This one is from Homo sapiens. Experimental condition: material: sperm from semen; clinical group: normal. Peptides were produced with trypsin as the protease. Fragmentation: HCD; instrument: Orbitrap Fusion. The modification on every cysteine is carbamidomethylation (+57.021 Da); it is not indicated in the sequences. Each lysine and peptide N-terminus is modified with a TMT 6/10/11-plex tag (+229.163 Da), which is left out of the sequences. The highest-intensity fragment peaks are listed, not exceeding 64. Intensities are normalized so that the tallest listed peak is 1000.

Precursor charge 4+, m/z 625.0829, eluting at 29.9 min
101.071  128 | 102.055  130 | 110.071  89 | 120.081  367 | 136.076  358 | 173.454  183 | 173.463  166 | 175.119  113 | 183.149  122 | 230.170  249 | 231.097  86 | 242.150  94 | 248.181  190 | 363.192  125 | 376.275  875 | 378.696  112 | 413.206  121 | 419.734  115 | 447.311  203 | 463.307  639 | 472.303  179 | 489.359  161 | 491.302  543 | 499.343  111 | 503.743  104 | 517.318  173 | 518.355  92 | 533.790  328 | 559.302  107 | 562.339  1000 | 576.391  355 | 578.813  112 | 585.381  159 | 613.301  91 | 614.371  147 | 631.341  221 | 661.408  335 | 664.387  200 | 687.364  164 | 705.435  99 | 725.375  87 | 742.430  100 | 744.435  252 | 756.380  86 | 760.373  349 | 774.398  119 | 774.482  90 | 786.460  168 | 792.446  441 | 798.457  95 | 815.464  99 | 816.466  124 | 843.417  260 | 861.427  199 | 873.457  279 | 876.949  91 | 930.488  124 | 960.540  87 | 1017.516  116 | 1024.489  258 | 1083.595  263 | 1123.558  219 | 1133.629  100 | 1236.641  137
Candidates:
1. QGGSQSSYVLQTEELVAN[Deamidated]K: confident
Elemental formula: C102[13C]8H179N25[15N]2O38; Monoisotopic mass: 2496.3113 Da; Error: -3.5 ppm; Explained intensity: 41%; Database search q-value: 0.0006; Organism: Homo sapiens; Observed mass: 2496.302 Da
Peak assignments:
| m/z | ion |
|---|---|
| 562.339 | y_3 |
| 376.275 | y_1 |
| 491.302 | y_2 |
| 136.076 | imm. Y |
| 661.408 | y_4 |
| 843.417 | b_7-18 |
| 1024.489 | b_8 |
| 230.170 | whole tag |
| 631.341 | y_9^2 |
| 1123.558 | b_9 |
| 861.427 | b_7 |
| 687.364 | b_5 |
| 1236.641 | b_10 |
| 102.055 | imm. E |
| 101.071 | imm. Q |
| 774.398 | b_6 |
| 559.302 | b_4 |
| 1133.629 | y_8 |
| 756.380 | b_6-18 |